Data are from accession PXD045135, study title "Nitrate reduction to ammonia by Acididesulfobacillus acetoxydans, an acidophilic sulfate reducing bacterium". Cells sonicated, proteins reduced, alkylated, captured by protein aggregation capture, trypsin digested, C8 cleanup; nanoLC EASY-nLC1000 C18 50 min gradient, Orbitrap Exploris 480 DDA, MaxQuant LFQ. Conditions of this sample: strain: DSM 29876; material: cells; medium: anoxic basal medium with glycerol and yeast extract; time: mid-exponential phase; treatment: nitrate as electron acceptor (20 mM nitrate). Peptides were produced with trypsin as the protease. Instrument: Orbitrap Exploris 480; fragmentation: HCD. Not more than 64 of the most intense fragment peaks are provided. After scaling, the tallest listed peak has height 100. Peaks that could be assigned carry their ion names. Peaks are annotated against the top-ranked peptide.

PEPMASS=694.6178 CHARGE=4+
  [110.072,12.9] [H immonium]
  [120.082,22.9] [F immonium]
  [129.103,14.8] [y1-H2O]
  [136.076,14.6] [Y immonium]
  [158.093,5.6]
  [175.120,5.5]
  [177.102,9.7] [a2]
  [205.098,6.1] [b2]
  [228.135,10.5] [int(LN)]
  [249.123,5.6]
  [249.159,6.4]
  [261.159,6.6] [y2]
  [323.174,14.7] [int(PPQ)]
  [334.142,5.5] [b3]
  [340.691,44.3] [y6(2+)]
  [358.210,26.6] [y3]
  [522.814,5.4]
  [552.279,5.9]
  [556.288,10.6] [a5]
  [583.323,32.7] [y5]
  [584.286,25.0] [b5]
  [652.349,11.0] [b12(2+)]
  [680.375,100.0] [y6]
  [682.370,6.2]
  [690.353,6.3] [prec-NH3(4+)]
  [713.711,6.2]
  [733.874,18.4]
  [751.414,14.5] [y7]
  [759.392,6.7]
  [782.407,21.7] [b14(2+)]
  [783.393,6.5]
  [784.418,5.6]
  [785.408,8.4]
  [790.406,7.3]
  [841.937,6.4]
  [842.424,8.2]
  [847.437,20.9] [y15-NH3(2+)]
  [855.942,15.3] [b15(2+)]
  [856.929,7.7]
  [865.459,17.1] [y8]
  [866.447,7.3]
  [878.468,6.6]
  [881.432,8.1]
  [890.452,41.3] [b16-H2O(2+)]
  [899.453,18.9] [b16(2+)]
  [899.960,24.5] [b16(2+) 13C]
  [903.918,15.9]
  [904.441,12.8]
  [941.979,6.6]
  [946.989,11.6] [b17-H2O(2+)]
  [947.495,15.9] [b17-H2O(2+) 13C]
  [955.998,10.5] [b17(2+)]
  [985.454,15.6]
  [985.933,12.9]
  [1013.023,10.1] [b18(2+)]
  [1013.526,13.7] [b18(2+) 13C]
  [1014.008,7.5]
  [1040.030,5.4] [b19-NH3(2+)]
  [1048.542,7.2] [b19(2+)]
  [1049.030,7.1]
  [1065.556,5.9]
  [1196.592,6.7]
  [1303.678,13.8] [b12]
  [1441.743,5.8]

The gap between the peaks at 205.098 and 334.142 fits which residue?
The step is 129.044; glutamate (E) has residue mass 129.043 and matches it.

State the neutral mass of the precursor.
(m/z − 1.00728) × 4 = 2774.442 Da.

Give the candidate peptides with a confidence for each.
GFELHPIGTIHTPYFSLNAPPQPNK (near certain)

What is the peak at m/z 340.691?
What appears at m/z 340.691 is y6(2+), namely the last 6 residues (PPQPNK), charge 2+.

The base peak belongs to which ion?
m/z 680.375 is assigned as y6, that is, the last 6 residues (PPQPNK), charge 1+.

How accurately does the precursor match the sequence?
Taking 694.6118 as the calculated m/z, the error equals +8.7 ppm.

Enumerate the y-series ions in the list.
y2, y3, y5, y6, y7 and y8.